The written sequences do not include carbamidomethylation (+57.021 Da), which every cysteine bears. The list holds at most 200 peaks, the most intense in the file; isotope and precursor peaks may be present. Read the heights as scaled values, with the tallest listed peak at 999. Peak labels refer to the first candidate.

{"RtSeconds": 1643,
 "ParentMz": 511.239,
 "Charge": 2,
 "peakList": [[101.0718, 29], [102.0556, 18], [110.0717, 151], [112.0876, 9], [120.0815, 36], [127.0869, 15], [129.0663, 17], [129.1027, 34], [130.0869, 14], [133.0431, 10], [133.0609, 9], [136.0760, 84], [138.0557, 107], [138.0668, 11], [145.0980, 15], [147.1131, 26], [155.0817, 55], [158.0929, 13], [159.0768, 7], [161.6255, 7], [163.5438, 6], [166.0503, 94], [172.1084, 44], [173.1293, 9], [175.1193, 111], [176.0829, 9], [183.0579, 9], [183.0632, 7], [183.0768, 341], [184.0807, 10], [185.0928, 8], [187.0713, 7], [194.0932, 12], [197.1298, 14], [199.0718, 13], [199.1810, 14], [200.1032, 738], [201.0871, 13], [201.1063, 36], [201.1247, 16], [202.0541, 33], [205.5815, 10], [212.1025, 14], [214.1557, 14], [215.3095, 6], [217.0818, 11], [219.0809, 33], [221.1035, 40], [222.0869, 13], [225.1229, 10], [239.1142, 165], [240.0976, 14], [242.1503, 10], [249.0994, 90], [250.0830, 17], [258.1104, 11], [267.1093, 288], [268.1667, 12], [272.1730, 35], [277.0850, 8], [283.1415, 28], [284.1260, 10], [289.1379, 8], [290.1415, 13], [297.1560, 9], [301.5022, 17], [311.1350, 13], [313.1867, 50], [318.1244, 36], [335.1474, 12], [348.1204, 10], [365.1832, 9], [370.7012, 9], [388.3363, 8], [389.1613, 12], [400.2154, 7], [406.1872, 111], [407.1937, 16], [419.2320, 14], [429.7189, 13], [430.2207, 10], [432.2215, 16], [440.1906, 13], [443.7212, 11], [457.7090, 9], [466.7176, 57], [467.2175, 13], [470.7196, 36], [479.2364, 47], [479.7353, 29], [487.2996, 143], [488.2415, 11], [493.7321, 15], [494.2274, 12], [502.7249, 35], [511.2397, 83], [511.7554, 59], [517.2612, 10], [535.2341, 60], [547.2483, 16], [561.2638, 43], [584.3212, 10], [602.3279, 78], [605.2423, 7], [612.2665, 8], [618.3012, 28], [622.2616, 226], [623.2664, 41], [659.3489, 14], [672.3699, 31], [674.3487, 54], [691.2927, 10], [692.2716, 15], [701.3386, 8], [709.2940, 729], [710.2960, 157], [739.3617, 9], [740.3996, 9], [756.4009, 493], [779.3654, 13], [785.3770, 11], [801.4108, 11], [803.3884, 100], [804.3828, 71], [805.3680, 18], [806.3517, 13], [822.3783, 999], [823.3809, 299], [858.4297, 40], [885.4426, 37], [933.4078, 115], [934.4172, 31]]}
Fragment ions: 175.1193 (y1); 335.1474 (y2); 406.1872 (y3); 535.2341 (y4); 622.2616 (y5); 709.2940 (y6); 822.3783 (y7); 200.1032 (b2); 313.1867 (b3); 400.2154 (b4); 158.0929 (y1-17); 318.1244 (y2-17); 389.1613 (y3-17); 692.2716 (y6-17); 933.4078 (y8-17); 466.7176 (y8-18(2+)); 183.0768 (b2-17); 172.1084 (a2); 502.7249 (precursor-17(2+)); 511.2397 (precursor(2+)); 173.1293 (int(LS-28)); 199.0718 (int(SE-18)); 201.0871 (int(EA)); 201.1247 (int(LS)); 214.1557 (int(QL-28)); 217.0818 (int(SE)); 242.1503 (int(QL)); 101.0718 (Q immonium); 102.0556 (E immonium); 112.0876 (R-17 immonium); 133.0431 (C(cam) immonium); 184.0807 (b2-17 13C); 201.1063 (b2 13C); 407.1937 (y3 13C); 467.2175 (y8-18(2+) 13C); 623.2664 (y5 13C); 710.2960 (y6 13C); 823.3809 (y7 13C); 934.4172 (y8-17 13C)
Potential peptides: {"AQLSSEACR": 0.99}
Calculated monoisotopic mass: 1020.4658 Da; Intensity explained: 58%; Residues the ladder does not order: A1-Q2

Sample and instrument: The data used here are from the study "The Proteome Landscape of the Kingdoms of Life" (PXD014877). Automated in-StageTip (PreOmics iST) lysis, reduction and alkylation at 95 °C, trypsin/LysC digestion; eukaryotic peptides fractionated into 8 high-pH reversed-phase fractions; nanoLC on uPAC micropillar columns, label-free DDA on Q Exactive HF-X. Conditions of this sample: organism: Gallus gallus; fraction: high-pH fraction 7. The protease used was trypsin. Fragmentation method: HCD.